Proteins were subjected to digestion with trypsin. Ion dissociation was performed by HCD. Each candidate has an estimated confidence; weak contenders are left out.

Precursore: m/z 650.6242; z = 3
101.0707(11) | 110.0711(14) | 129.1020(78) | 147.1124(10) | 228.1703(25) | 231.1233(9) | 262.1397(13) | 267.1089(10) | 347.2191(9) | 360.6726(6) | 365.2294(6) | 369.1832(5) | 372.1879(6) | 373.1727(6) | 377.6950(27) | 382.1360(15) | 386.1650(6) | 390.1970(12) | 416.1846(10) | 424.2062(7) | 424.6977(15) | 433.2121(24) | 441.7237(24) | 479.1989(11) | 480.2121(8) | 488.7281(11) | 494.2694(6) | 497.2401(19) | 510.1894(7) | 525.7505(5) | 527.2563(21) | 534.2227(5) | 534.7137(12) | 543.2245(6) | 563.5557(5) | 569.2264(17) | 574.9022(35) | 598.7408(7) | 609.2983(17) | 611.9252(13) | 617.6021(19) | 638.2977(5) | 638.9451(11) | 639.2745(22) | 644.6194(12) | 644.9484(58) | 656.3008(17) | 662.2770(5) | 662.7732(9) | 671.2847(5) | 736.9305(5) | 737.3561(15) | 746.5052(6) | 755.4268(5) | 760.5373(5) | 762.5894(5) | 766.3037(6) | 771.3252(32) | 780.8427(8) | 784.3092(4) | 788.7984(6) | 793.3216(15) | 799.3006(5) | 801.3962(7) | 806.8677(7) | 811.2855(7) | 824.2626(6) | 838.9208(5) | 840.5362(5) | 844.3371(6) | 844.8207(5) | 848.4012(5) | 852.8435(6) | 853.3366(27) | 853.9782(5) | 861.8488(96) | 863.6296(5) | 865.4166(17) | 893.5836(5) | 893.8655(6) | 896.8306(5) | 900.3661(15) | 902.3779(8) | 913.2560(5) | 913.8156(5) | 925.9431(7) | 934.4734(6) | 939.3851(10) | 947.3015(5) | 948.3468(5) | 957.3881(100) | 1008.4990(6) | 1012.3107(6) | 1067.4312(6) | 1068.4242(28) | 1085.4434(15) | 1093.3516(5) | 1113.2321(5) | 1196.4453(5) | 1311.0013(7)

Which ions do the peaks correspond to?
147.1124 y1; 262.1397 y2; 390.1970 y3; 527.2563 y4; 656.3008 y5; 771.3252 y6; 386.1650 y6++; 900.3661 y7; 957.3881 y8; 479.1989 y8++; 1085.4434 y9; 543.2245 y9++; 671.2847 y11++; 793.3216 y13++; 861.8488 y14++; 574.9022 y14+++; 617.6021 y15+++; 228.1703 b2; 365.2294 b3; 494.2694 b4; 609.2983 b5; 737.3561 b6; 369.1832 b6++; 865.4166 b7; 433.2121 b7++; 497.2401 b8++; 525.7505 b9++; 780.8427 b13++; 902.3779 b15++; 129.1020 y1-H2O; 372.1879 y3-H2O; 373.1727 y3-NH3; 639.2745 y5-NH3; 939.3851 y8-H2O; 1067.4312 y9-H2O; 1068.4242 y9-NH3; 534.2227 y9-H2O++; 534.7137 y9-NH3++; 598.7408 y10-NH3++; 662.2770 y11-H2O++; 662.7732 y11-NH3++; 784.3092 y13-H2O++; 852.8435 y14-H2O++; 853.3366 y14-NH3++; 347.2191 b3-H2O; 360.6726 b6-NH3++; 424.2062 b7-H2O++; 424.6977 b7-NH3++; 488.7281 b8-NH3++; 893.8655 b15-NH3++; 644.6194 precursor-H2O+++; 644.9484 precursor-NH3+++; 267.1089 int. HE; 382.1360 int. HED; 510.1894 int. HEDQ; 101.0707 Q immonium; 110.0711 H immonium

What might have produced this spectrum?
1. VKHEDQQQGEDEHQDK: firm, 99%